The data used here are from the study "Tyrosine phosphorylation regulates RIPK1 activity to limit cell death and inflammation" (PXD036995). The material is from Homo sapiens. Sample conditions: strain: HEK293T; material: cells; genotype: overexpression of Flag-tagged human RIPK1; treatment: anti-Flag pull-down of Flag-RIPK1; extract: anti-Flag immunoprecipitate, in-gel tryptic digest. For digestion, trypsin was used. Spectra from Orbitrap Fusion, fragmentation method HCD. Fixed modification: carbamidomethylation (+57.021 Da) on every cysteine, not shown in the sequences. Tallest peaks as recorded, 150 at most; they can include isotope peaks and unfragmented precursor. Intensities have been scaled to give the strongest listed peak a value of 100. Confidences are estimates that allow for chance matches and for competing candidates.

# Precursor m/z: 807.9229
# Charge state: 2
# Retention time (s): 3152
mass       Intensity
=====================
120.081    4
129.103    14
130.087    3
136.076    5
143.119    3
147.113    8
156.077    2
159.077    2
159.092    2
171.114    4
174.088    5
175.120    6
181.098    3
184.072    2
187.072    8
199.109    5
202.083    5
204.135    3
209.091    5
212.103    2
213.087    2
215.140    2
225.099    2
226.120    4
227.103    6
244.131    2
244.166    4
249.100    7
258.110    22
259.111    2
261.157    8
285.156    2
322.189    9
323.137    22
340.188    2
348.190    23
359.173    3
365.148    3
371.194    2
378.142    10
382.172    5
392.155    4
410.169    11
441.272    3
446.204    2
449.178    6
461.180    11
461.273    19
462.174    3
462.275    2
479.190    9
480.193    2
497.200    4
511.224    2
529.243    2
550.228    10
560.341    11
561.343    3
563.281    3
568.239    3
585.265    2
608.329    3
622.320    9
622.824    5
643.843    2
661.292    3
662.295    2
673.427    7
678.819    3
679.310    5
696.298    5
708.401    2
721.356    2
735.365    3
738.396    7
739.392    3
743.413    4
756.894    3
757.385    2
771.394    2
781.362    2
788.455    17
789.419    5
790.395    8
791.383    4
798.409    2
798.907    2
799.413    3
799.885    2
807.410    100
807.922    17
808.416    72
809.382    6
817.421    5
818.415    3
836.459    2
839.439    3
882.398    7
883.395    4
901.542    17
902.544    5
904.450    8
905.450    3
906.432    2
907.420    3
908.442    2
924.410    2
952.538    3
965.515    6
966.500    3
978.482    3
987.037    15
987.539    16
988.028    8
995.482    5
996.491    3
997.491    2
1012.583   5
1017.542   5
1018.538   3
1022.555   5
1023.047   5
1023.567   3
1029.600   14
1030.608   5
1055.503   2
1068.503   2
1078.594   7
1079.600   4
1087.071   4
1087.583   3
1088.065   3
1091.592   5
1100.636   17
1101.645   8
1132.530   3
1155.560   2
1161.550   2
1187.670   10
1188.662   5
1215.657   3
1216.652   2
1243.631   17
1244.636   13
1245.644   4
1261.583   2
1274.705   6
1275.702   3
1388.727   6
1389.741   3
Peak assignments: 147.113 (y1) | 261.157 (y2) | 348.190 (y3) | 461.273 (y4) | 560.341 (y5) | 673.427 (y6) | 788.455 (y7) | 901.542 (y8) | 1029.600 (y9) | 1100.636 (y10) | 1187.670 (y11) | 1274.705 (y12) | 227.103 (b2) | 1055.503 (b10) | 129.103 (y1-H2O) | 130.087 (y1-NH3) | 244.131 (y2-NH3) | 209.091 (b2-H2O) | 323.137 (b3-H2O) | 410.169 (b4-H2O) | 497.200 (b5-H2O) | 568.239 (b6-H2O) | 696.298 (b7-H2O) | 924.410 (b9-H2O) | 199.109 (a2) | 799.413 (precursor-NH3^2) | 807.922 (precursor^2) | 441.272 (internal IDIV) | 585.265 (internal PNSSAQ) | 462.275 (y4 M+1) | 561.343 (y5 M+1) | 902.544 (y8 M+1) | 1030.608 (y9 M+1) | 1101.645 (y10 M+1) | 1275.702 (y12 M+1)
Best match: EPNSSAQIDIVISNK (prob. 99%)
Share of listed intensity explained: 30%
Backbone bonds with an ion: 13 of 14
Precursor neutral mass: 1613.831 Da
Order not fixed by the main ion series: E1-P2